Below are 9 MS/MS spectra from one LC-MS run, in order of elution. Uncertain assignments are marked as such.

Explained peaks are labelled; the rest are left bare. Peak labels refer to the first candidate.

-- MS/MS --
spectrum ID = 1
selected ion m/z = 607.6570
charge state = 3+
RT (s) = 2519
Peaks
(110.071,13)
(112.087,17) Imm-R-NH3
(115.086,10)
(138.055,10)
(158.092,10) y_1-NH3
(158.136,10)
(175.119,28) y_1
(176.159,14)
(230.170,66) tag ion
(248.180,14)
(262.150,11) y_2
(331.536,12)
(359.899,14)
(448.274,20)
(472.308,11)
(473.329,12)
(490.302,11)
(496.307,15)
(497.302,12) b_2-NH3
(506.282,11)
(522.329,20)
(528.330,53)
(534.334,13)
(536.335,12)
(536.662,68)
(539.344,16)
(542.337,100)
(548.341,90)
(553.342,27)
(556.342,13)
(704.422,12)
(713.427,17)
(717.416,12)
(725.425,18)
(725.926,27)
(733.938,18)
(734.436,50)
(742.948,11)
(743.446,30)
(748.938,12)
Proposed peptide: (+229.16)-QRS(+79.97)LQK(+229.16)LS(+79.97)SR
Match probability: 0.45
Close rivals: (+229.16)-QRS(+79.97)LQK(+229.16)LSS(+79.97)R (0.05); (+229.16)-QRSLQK(+229.16)LS(+79.97)S(+79.97)R (0.05)
The fragments leave the site open.

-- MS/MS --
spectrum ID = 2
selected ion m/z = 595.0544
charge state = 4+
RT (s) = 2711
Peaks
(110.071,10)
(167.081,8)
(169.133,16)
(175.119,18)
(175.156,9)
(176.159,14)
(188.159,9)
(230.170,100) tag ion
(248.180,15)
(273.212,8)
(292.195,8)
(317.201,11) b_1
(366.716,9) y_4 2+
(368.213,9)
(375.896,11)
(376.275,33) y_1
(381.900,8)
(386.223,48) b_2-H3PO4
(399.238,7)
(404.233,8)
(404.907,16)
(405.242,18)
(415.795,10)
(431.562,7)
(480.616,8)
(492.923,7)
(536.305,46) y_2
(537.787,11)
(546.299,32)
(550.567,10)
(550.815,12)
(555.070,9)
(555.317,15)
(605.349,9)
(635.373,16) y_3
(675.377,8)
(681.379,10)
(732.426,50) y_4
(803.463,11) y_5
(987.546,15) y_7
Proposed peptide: (+229.16)-SS(+79.97)PEK(+229.16)RS(+79.97)PSAPVC(+57.02)K(+229.16)
Match probability: 0.70
Close rivals: (+229.16)-SSPEK(+229.16)RS(+79.97)PS(+79.97)APVC(+57.02)K(+229.16) (0.20)
The fragments leave the site open.

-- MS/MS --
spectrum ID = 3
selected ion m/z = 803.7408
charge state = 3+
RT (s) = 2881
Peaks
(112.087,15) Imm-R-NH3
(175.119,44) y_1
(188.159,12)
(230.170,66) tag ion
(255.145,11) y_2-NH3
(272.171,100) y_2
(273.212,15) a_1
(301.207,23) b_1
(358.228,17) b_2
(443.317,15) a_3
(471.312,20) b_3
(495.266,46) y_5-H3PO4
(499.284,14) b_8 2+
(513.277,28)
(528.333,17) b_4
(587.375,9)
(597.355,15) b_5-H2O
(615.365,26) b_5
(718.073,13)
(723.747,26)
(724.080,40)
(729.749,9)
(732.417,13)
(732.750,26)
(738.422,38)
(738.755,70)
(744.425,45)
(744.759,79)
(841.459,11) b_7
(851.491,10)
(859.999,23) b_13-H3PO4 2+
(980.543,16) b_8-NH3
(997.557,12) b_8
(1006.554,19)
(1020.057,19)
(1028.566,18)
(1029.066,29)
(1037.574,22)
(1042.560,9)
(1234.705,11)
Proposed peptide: (+229.16)-AGLGSPERPPK(+229.16)TS(+79.97)PGS(+79.97)PR
Match probability: 0.90
Close rivals: (+229.16)-AGLGSPERPPK(+229.16)T(+79.97)SPGS(+79.97)PR (0.05)
The fragments leave the site open.
Bond coverage: 9 of 17

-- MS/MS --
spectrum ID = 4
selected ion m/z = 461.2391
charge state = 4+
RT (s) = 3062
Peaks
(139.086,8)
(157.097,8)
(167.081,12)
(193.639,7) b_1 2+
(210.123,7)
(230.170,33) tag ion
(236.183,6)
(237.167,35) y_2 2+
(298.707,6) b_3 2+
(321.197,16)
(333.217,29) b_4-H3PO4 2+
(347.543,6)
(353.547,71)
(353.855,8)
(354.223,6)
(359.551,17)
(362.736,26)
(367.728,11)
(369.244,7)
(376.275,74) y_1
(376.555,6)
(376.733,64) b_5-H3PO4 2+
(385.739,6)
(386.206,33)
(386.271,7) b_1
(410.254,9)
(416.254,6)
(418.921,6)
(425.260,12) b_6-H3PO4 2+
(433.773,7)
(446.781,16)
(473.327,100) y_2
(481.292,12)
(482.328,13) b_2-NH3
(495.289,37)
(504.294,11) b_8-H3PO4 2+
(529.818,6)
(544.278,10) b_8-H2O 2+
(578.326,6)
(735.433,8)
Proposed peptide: (+229.16)-RLPS(+79.97)SPASPS(+79.97)PK(+229.16)
Match probability: 0.50
Close rivals: (+229.16)-RLPSS(+79.97)PASPS(+79.97)PK(+229.16) (0.25); (+229.16)-RLPS(+79.97)SPAS(+79.97)PSPK(+229.16) (0.15); (+229.16)-RLPSS(+79.97)PAS(+79.97)PSPK(+229.16) (0.05)
The fragments leave the site open.

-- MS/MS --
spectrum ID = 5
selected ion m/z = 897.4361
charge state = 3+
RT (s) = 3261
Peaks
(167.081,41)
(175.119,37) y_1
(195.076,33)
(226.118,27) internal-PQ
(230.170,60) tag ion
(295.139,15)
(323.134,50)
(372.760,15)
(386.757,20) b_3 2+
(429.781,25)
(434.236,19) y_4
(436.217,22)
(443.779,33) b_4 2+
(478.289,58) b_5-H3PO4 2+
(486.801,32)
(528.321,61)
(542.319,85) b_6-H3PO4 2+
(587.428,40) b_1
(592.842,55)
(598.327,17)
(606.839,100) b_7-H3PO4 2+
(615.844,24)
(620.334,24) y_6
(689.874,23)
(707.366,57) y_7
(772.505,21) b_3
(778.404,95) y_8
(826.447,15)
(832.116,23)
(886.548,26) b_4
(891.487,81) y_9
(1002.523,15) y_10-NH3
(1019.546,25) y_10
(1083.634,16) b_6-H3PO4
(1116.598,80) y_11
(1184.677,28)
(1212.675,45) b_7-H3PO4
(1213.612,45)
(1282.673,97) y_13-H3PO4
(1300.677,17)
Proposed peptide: (+229.16)-K(+229.16)ANNS(+79.97)QEPS(+79.97)PQLASSVASTR
Match probability: 0.99
Close rivals: none found
Bond coverage: 11 of 19

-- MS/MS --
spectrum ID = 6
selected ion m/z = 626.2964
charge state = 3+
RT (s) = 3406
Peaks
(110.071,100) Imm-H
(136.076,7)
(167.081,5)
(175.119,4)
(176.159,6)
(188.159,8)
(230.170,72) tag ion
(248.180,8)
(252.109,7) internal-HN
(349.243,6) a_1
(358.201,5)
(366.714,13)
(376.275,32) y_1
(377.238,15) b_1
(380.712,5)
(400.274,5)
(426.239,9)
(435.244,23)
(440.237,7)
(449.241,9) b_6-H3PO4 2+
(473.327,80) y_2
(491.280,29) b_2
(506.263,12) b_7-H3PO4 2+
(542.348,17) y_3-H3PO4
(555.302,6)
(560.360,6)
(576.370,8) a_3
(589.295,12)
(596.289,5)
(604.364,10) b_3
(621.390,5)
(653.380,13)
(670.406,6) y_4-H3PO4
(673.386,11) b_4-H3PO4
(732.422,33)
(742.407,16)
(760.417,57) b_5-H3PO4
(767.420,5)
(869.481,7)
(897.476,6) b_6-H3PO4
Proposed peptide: (+229.16)-FNIS(+79.97)SHNQS(+79.97)PK(+229.16)
Match probability: 0.75
Close rivals: (+229.16)-FNISS(+79.97)HNQS(+79.97)PK(+229.16) (0.25)
The fragments leave the site open.

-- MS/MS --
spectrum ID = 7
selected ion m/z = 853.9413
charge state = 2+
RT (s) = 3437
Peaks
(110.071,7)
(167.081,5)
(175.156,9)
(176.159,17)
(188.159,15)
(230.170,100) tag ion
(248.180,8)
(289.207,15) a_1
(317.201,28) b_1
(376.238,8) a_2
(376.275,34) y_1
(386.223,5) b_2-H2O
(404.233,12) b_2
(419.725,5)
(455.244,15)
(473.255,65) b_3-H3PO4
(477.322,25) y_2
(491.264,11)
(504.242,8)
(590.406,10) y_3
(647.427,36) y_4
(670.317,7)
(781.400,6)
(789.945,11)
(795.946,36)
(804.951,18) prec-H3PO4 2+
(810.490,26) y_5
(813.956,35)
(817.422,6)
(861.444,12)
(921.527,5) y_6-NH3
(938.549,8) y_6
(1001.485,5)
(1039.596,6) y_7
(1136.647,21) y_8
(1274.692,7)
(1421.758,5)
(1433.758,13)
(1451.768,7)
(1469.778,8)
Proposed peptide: (+229.16)-SSS(+79.97)PTQYGLTK(+229.16)
Match probability: 0.98
Close rivals: none found
Bond coverage: 10 of 10

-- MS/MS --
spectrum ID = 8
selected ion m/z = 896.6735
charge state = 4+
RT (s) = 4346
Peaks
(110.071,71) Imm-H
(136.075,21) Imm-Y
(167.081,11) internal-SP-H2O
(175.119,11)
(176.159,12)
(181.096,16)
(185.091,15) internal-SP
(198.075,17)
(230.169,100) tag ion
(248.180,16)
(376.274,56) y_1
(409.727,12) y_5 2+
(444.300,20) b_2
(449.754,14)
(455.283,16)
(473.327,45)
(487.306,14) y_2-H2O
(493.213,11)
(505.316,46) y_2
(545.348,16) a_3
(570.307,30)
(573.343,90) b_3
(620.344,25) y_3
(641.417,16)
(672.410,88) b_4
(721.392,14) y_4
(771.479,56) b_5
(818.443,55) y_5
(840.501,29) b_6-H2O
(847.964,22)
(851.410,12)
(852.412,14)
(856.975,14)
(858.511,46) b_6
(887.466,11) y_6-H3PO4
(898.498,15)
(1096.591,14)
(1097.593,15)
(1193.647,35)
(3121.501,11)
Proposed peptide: (+229.16)-TLEVVSPSQSVTGSAGHT(+79.97)PYYQS(+79.97)PTDEK(+229.16)
Match probability: 0.25
Close rivals: (+229.16)-TLEVVSPS(+79.97)QSVTGSAGHTPYYQS(+79.97)PTDEK(+229.16) (0.10); (+229.16)-TLEVVSPSQS(+79.97)VTGSAGHTPYYQS(+79.97)PTDEK(+229.16) (0.10); (+229.16)-TLEVVSPSQSVTGSAGHTPY(+79.97)YQS(+79.97)PTDEK(+229.16) (0.10)
The fragments leave the site open.

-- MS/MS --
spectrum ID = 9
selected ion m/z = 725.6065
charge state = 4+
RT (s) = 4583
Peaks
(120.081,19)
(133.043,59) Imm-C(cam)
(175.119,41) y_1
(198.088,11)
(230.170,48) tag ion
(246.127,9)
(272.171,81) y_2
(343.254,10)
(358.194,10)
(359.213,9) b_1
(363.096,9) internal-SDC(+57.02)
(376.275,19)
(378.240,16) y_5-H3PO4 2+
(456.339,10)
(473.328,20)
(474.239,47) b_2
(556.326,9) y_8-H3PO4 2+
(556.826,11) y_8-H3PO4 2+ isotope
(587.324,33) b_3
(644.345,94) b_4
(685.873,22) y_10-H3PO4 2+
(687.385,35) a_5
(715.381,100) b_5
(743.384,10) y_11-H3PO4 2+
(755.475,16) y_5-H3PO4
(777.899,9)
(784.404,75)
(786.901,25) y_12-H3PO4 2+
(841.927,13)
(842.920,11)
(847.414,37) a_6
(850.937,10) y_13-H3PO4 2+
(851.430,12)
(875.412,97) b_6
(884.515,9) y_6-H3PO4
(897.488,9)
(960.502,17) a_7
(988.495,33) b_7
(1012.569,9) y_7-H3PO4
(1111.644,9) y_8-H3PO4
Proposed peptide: (+229.16)-EDLGAC(+57.02)LLQSDC(+57.02)VVQEGK(+229.16)S(+79.97)PR
Match probability: 0.99
Close rivals: none found
Bond coverage: 9 of 20

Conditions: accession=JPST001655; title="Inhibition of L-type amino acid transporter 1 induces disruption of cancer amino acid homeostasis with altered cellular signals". Species of origin: Homo sapiens. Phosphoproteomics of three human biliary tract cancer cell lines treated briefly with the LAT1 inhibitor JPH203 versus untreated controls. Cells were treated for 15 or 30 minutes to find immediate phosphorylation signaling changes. Sample conditions: material: biliary tract cancer cells; strain: KKU-100; time: 30 min; extract: Fe(III)-IMAC phosphopeptide enrichment. enzyme=trypsin. Instrument | Q Exactive.